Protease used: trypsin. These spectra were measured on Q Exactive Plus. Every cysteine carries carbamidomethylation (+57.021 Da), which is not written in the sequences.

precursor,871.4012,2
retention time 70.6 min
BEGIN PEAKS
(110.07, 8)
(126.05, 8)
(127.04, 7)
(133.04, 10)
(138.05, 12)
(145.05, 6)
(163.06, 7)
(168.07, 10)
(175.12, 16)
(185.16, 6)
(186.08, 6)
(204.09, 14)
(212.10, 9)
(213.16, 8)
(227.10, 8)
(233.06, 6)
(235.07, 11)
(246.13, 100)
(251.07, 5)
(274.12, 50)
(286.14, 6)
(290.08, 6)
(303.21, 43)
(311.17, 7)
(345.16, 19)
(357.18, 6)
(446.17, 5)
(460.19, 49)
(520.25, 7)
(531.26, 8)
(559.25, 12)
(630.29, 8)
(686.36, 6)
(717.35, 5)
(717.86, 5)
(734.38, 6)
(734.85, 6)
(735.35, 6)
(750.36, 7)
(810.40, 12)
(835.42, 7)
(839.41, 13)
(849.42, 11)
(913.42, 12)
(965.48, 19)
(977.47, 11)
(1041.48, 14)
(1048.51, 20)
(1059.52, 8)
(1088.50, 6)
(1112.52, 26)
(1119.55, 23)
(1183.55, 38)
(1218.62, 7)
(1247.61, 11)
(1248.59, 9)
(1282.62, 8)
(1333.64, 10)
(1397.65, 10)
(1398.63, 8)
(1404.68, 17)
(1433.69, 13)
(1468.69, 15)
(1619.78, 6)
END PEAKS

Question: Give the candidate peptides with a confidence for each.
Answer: {"CIADVAAQYM(ox)NADKR": "99%"}

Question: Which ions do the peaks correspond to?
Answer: 133.04 [a1] | 175.12 [y1] | 246.13 [a2] | 274.12 [b2] | 286.14 [internal-ADV] | 303.21 [y2] | 345.16 [b3] | 357.18 [internal-ADVA] | 460.19 [b4] | 559.25 [b5] | 630.29 [b6] | 686.36 [y6-64] | 734.85 [y13^2] | 735.35 [y13^2 isotope] | 750.36 [y6] | 839.41 [p-64^2] | 849.42 [y7-64] | 913.42 [y7] | 977.47 [y8-64] | 1041.48 [y8] | 1048.51 [y9-64] | 1112.52 [y9] | 1119.55 [y10-64] | 1183.55 [y10] | 1218.62 [y11-64] | 1282.62 [y11] | 1333.64 [y12-64] | 1397.65 [y12] | 1404.68 [y13-64] | 1468.69 [y13]

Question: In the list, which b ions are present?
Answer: b2, b3, b4, b5 and b6.